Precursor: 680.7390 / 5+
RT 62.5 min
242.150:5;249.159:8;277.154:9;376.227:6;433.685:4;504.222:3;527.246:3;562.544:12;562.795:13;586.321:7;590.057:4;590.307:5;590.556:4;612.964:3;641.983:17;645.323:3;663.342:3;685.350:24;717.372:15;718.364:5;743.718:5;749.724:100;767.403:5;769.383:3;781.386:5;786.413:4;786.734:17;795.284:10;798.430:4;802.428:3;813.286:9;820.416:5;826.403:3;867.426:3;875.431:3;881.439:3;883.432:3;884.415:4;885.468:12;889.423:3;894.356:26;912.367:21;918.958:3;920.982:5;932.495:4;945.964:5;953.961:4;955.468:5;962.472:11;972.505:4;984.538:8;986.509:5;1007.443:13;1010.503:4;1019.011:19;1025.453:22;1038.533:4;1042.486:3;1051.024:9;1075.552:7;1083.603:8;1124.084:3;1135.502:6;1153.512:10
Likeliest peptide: EDQSSHEVLQPLLSSSEGRPFRLGTGANMEK
Estimated confidence: strong, 90%
Mods: none
Monoisotopic mass: 3398.6525 Da
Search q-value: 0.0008
Species: Mus musculus
Precursor neutral mass: 3398.659 Da
Residues whose order the peaks leave open: E1-V8, S16-E17, G18-K31
Identified fragments: 749.724 [y21+++] | 894.356 [b8-H2O] | 1025.453 [b9] | 912.367 [b8] | 1019.011 [y19++] | 641.983 [y18+++] | 717.372 [y20+++] | 1007.443 [b9-H2O] | 962.472 [y18++] | 795.284 [b7-H2O] | 1153.512 [b10] | 1075.552 [y20++] | 1135.502 [b10-H2O] | 767.403 [y14++] | 242.150 [int(LQ)] | 1010.503 [y19-NH3++] | 953.961 [y18-NH3++] | 918.958 [y17++] | 612.964 [y17+++] | 875.431 [y16++] | 1124.084 [y21++]

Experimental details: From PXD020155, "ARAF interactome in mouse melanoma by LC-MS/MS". Sample from Mus musculus. Sample details: strain: NRAS-mutated mouse melanoma cells; material: cultured melanoma cells; medium: HAM F-12 with 10% fetal bovine serum; extract: anti-ARAF immunoprecipitation, on-bead tryptic digest. The protein sample was treated with trypsin for digestion. These are HCD spectra acquired on Q Exactive HF-X.